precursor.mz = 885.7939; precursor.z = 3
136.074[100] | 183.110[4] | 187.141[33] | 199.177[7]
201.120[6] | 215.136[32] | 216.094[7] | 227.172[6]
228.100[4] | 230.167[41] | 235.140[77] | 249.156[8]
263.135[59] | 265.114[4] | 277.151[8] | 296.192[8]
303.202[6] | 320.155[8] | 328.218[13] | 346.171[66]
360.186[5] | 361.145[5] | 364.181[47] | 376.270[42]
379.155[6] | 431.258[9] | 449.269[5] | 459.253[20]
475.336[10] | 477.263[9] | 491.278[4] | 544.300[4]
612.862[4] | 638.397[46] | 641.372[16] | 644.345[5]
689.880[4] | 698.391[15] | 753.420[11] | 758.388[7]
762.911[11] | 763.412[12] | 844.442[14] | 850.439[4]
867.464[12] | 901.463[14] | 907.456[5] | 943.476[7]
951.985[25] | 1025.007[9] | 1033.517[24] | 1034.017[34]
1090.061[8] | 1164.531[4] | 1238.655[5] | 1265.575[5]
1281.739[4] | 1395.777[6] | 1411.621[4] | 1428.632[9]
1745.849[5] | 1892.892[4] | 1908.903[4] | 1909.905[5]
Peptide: YVTLIYTNYENGK[+229.1629]NDYVK[+229.1629] - secure, 99%
Molecular formula: C117[13C]8H189N25[15N]2O36
Calculated monoisotopic mass: 2654.3998 Da
Intensity explained: 88%
Bond coverage: 15 of 17
Protein match: Glutathione S-transferase P 1 (Gstp1, P19157)
Protein positions: 104-121
Species: Mus musculus
Residues whose order the peaks leave open: Y1-V2, Y6-T7
Peaks accounted for:
376.270,y(1)+
475.336,y(2)+
638.397,y(3)+
867.464,y(5)+
612.862,y(6)++
1281.739,y(7)+
641.372,y(7)++
1395.777,y(8)+
698.391,y(8)++
762.911,y(9)++
844.442,y(10)++
901.463,y(11)++
1033.517,y(13)++
1090.061,y(14)++
263.135,b(2)+
364.181,b(3)+
477.263,b(4)+
951.985,b(14)++
850.439,y(5)-NH3+
689.880,y(8)-NH3++
1025.007,y(13)-NH3++
346.171,b(3)-H2O+
459.253,b(4)-H2O+
235.140,a(2)+
449.269,a(4)+
183.110,internal VT-H2O
187.141,internal TL-CO
199.177,internal LI-CO
201.120,internal VT
215.136,internal TL
216.094,internal TN
227.172,internal LI
249.156,internal IY-CO
265.114,internal YT
277.151,internal IY
328.218,internal TLI
361.145,internal YTN-H2O
379.155,internal YTN
491.278,internal TLIY
644.345,internal GK[+229.1629]ND
136.074,immonium Y
230.167,tag ion
763.412,y(9)++ iso1
1034.017,y(13)++ iso1

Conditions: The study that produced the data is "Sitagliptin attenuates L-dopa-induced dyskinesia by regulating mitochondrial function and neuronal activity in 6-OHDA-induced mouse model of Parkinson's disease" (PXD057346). The sample was obtained from Mus musculus. Striatal proteins digested on S-Trap with trypsin/LysC, TMT 11-plex labelled, pooled, high-pH reversed-phase fractionated into 24 fractions; nanoLC on C18 with Orbitrap Exploris 240 plus FAIMS Pro (CV -45/-60), HCD MS/MS. Protease used: trypsin. Spectra were acquired by HCD fragmentation; the instrument was Orbitrap Exploris 240.